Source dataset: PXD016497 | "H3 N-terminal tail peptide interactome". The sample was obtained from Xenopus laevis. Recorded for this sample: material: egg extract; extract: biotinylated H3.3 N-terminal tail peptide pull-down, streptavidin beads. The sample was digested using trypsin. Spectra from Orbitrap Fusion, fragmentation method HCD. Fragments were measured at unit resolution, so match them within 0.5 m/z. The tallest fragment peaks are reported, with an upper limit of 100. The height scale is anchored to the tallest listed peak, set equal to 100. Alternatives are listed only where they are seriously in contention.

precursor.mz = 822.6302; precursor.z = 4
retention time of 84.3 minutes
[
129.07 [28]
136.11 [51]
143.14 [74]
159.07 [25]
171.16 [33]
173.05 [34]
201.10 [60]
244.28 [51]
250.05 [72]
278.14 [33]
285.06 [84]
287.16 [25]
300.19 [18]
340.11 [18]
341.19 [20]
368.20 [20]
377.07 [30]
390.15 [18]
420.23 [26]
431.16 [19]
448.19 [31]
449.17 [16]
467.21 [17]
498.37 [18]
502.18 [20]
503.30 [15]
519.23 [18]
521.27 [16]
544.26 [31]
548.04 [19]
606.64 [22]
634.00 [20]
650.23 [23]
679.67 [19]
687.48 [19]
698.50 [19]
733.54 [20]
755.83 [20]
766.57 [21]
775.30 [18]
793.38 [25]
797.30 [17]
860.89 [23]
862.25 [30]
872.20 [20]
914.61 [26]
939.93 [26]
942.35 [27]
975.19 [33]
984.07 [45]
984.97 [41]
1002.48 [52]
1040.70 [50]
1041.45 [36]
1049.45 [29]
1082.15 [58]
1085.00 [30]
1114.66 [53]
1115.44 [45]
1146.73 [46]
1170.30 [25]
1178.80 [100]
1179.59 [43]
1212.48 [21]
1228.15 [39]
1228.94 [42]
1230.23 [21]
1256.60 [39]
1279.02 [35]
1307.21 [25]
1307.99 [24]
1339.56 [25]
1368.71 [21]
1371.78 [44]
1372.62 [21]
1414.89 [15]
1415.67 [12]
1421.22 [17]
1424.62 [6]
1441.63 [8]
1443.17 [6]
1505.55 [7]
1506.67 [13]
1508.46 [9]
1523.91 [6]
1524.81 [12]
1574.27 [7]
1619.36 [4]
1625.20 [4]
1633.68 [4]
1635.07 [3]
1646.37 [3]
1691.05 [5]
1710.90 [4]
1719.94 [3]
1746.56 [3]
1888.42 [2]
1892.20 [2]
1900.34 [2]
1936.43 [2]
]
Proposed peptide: AVNYVGAGTVEFIMDSKHNFYFM[+15.9949]EMNTR
Certainty: 0.98
Mods: oxidation on M23
Elemental formula: C146H215N37O44S3
Calculated monoisotopic mass: 3286.4886 Da
Mass error: +0.9 ppm
Cleavages seen: 18 of 27
Precursor neutral mass: 3286.492 Da
Order not fixed by the main ion series: A1-V2, V5-A7, E11-F12, M14-D15, N19-F22, T27-R28
Matched peaks: 136.11: imm Y, 143.14: a2, 171.16: b2, 285.06: b3, 390.15: y3, 420.23: a4, 431.16: b4-NH3, 448.19: b4, 519.23: a5, 521.27: y4, 650.23: y5, 775.30: b15-H2O^2, 797.30: y6, 860.89: y13^2, 914.61: y23^3 or b10-H2O, 984.07: y15^2, 1040.70: y16^2, 1082.15: b20-H2O^2, 1178.80: y18^2, 1228.15: y19^2, 1279.02: y20^2, 1307.21: y21^2, 1368.71: y10, 1505.55: y11, 1506.67: b26^2, 1633.68: y12